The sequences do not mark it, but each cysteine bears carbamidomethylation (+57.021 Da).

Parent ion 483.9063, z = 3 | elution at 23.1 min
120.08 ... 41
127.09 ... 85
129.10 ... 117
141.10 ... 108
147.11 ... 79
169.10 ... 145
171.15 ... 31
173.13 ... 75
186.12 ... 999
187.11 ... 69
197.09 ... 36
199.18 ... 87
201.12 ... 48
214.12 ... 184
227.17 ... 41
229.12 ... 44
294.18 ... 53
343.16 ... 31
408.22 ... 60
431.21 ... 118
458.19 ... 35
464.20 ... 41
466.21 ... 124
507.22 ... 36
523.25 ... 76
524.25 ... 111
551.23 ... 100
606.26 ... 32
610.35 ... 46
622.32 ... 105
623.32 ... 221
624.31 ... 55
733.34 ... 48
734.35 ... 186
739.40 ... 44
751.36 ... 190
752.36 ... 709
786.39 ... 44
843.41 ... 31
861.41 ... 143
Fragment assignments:
147.11  y1
464.20  y4
551.23  y5
201.12  b2
786.39  b7
129.10  y1-H2O
173.13  a2
Candidate peptides:
* SLKDVENLSDSDK: 0.90
Chemical formula: C59H100N16O26; Mass error: -1.7 ppm; Share of listed intensity explained: 10%; Bonds covered: 5 of 12; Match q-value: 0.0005; From protein: UDP-Glucose Glycoprotein glucosylTransferase (uggt-1, Q9GPA0); Protein's organism: Caenorhabditis elegans; Observed mass: 1448.697 Da; Residues whose order the peaks leave open: S1-L2, K3-N7, D10-D12

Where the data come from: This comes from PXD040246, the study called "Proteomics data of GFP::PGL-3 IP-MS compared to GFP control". Organism: Caenorhabditis elegans. Sample details: material: embryos; treatment: heat stress (26 °C); extract: GFP-Trap immunoprecipitation. Digestion: trypsin. Spectra were acquired by HCD fragmentation; the instrument was Orbitrap Exploris 480.